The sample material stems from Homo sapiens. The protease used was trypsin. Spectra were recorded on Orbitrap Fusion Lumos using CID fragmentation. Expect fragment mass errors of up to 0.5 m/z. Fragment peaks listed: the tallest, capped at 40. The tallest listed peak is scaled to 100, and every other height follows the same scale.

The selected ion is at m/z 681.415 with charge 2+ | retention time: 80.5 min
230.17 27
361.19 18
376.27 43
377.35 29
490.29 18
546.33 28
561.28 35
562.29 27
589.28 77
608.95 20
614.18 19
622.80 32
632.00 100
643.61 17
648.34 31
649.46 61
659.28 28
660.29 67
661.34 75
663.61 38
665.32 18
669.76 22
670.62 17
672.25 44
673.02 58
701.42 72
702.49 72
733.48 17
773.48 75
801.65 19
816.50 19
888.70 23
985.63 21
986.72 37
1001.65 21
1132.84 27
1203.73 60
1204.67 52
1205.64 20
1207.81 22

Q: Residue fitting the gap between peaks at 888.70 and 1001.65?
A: Here the gap is 112.95, a match for leucine or isoleucine (L/I) with its residue mass of 113.08.

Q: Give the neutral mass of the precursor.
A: 1360.815 Da, calculated as (m/z − 1.00728) × 2.

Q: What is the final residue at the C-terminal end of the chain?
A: It is lysine (K).

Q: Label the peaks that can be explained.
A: [(361.19, "b1"), (376.27, "y1"), (546.33, "y3"), (561.28, "a3"), (589.28, "b3"), (672.25, "precursor-18^2"), (773.48, "y5"), (816.50, "b5"), (888.70, "y6"), (1001.65, "y7")]

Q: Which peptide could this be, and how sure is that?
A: [+229.1629]-MLDNLGLK[+229.1629] (high, 99%)

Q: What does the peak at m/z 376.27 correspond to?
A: m/z 376.27: y1, the last residue (K), charge 1+.